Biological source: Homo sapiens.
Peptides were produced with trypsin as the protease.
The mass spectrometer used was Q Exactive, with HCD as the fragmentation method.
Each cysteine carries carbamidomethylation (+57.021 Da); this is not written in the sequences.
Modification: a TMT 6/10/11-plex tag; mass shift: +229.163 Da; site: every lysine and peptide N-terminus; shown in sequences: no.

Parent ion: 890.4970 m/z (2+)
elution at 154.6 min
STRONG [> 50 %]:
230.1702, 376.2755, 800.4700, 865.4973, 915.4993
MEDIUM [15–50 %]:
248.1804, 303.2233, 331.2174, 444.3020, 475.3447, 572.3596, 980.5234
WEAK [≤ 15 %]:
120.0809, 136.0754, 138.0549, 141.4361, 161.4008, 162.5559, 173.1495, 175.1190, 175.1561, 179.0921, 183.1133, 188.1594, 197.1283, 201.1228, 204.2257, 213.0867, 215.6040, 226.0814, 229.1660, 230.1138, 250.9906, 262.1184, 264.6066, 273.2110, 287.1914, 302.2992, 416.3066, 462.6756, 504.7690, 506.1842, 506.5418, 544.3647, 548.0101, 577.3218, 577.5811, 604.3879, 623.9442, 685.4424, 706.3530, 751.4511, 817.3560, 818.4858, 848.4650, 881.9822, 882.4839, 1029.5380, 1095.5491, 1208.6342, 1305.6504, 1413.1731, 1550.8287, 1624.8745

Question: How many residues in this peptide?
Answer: Number of residues: 11.

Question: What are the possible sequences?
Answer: TLQLDN[+0.9840]NFEVK, 99%

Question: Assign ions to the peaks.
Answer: immonium F (120.0809), intact tag (230.1702), internal NF (262.1184), a1 (303.2233), b1 (331.2174), y1 (376.2755), a2 (416.3066), b2 (444.3020), y2 (475.3447), internal N[+0.9840]NFE (506.1842), a3 (544.3647), b3 (572.3596), y3 (604.3879), b4 (685.4424), y4 (751.4511), b5 (800.4700), y5-NH3 (848.4650), y5 (865.4973), precursor-NH3^2+ (881.9822), precursor-NH3^2+ 13C (882.4839), b6 (915.4993), y6 (980.5234), b7 (1029.5380), y7 (1095.5491), y8 (1208.6342), b9 (1305.6504)